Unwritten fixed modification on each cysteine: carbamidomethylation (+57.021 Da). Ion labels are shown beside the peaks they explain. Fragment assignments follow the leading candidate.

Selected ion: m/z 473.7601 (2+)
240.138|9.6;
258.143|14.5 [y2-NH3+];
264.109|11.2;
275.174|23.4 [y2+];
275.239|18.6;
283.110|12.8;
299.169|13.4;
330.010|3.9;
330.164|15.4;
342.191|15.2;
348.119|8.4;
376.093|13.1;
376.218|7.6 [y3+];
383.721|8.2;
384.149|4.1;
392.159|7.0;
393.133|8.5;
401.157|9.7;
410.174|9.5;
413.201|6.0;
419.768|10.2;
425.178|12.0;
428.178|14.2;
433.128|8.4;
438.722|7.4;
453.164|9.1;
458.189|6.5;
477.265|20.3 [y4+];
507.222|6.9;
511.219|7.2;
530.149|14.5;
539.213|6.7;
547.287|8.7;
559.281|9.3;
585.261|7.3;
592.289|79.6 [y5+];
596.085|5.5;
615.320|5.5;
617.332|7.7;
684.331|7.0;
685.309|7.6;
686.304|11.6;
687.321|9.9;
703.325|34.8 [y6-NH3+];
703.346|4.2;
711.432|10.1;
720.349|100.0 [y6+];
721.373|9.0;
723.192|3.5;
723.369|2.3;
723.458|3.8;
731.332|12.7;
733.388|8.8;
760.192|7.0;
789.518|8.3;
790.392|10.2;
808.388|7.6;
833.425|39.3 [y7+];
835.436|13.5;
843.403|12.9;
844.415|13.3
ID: ILQDTTQK
Confidence: 0.99
Other contenders: none
Mods: none
Chemical formula: C40H71N11O15
Calculated mass: 945.5131 Da
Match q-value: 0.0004
From protein: Carnosine dipeptidase 1 (CNDP1, F1MWP9)
Position in protein: 456-463
Precursor neutral mass: 945.506 Da

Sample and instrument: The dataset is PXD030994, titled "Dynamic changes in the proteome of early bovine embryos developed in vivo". The origin of the sample is Bos taurus. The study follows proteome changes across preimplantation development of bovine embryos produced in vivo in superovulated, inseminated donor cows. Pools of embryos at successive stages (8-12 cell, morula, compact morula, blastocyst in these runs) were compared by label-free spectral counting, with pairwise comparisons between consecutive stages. Recorded for this sample: strain: Holstein (donor dams); material: pooled embryos; setting: developed in vivo; time: 8-12 cell stage. Peptides were produced with trypsin as the protease. Mass spectrometer: timsTOF Pro.